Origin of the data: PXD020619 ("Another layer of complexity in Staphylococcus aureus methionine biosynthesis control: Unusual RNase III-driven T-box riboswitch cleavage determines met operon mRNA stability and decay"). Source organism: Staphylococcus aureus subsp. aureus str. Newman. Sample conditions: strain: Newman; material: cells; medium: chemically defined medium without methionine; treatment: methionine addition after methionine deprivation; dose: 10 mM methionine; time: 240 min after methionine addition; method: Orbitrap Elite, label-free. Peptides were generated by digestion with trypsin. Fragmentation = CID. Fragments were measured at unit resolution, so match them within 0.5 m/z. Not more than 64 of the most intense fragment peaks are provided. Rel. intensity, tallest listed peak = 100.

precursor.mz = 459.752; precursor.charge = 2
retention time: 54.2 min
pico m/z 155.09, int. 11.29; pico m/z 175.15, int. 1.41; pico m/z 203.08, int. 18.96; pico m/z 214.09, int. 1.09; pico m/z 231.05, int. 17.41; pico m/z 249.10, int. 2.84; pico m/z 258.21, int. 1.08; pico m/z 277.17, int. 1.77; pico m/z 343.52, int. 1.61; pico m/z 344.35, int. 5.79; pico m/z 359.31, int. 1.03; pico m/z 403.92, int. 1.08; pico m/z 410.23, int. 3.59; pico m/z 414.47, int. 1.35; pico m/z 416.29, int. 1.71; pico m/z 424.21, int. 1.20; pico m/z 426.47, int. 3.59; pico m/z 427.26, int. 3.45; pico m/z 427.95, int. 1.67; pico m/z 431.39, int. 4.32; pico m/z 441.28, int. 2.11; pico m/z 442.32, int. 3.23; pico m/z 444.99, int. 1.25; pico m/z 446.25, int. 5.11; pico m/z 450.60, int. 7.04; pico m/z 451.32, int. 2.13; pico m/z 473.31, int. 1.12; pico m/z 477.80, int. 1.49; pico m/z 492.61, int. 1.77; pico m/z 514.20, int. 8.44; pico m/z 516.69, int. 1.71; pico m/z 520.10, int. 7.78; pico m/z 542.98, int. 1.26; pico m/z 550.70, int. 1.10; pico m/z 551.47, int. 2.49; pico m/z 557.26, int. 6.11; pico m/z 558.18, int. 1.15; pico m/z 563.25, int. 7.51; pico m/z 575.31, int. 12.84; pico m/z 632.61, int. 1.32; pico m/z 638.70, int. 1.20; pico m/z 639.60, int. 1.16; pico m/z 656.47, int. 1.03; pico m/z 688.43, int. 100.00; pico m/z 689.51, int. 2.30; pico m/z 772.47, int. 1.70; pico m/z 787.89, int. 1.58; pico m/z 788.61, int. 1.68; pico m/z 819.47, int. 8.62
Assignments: 446.25 -> y4; 575.31 -> y5 +E; 688.43 -> y6 +L; 819.47 -> y7 +M; 410.23 -> y7^2+; 231.05 -> b2 +VM; 344.35 -> b3 +L; 557.26 -> y5-18; 203.08 -> a2; 558.18 -> y5-18 iso1; 689.51 -> y6 iso1
Interpretation: VMLEGLEK, probability 99%
Chemical formula: C40H71N9O13S | Calculated mass: 917.4892 Da | Backbone bonds with an ion: 4 of 7 | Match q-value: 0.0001 | Protein: Amidohydrolase family protein (NWMN_2479, A0A0H3KJ04) | Protein positions: 34-41 | Organism: Staphylococcus aureus | Measured neutral mass: 917.489 Da